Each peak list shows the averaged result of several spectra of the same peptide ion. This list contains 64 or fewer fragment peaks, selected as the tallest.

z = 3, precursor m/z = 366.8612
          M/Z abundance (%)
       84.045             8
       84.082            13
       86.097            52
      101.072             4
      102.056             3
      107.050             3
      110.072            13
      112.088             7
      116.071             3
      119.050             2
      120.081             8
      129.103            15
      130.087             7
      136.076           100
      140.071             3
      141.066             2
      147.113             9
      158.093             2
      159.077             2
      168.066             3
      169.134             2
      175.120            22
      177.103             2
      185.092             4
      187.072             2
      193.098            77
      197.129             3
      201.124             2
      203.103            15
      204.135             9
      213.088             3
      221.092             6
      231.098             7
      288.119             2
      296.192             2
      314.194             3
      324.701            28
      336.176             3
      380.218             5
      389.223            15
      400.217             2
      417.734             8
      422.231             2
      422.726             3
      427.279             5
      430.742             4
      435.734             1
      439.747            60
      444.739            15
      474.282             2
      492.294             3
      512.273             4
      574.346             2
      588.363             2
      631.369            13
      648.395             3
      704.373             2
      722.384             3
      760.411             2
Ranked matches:
1) GYTEGFLRR (confidence 99%)
Formula: C49H75N15O14 | Explained intensity: 77% | Bonds covered: 5 of 8
Peak identities:
mz,ion
136.076,imm. Y
193.098,a2
439.747,y7++
86.097,imm. L/I
324.701,y5++
175.120,y1
389.223,y6++
203.103,internal TE-CO
631.369,y5-NH3
120.081,imm. F
84.045,imm. E-H2O
112.088,imm. R-NH3
231.098,internal TE
221.092,b2
427.279,y3-NH3
380.218,y6-H2O++
512.273,y8-H2O++
430.742,y7-H2O++
314.194,y2-NH3
102.056,imm. E
213.088,internal TE-H2O
648.395,y5
474.282,internal GFLR
760.411,y6-NH3
288.119,internal TEG
574.346,y4-NH3
159.077,internal EG-CO
187.072,internal EG
296.192,y4++
158.093,y1-NH3

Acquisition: Species sampled: Escherichia coli. Fragmentation = HCD.